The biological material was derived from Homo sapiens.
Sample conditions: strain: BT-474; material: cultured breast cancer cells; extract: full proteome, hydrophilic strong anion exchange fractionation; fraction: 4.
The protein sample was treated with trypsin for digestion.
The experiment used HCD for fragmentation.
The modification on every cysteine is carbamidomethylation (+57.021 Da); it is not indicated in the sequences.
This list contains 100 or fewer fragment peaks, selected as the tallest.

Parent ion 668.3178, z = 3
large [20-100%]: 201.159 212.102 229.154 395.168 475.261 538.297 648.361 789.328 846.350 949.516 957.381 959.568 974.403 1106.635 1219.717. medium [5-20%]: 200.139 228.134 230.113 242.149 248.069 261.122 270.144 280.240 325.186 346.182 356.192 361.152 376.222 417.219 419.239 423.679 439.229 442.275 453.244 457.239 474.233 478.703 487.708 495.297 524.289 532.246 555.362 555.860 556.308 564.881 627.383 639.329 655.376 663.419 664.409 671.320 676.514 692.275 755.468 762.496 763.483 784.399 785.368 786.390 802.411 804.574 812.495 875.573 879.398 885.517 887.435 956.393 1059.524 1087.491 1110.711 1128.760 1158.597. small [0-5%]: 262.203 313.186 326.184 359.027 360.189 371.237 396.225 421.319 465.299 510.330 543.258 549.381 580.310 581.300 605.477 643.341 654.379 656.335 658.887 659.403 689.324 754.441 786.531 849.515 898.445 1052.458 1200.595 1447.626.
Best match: [+43.0058]-AIQTVSCLLQGPCDAGNR [confident]
Chemical formula: C80H135N27O29S2 | Error: -2.2 ppm | Bond coverage: 13 of 17 | Species: Homo sapiens | Residues the ladder does not order: A1-I2, C7-L8, G16-R18
What each peak is: 846.350 = y8; 789.328 = y7; 974.403 = y9; 957.381 = y9-NH3; 395.168 = y7 2+; 538.297 = b5-H2O; 417.219 = y4; 228.134 = b2; 423.679 = y8 2+; 1087.491 = y10; 439.229 = b4-H2O; 478.703 = y9-H2O 2+; 532.246 = y5; 361.152 = int(SCL); 692.275 = y6; 346.182 = y3; 457.239 = b4; 556.308 = b5; 474.233 = int(SCLL); 356.192 = b3; 200.139 = a2; 956.393 = y9-H2O; 487.708 = y9 2+; 879.398 = y16-H2O 2+; 1447.626 = y13; 643.341 = b6; 898.445 = b8-H2O; 396.225 = int(LQGP)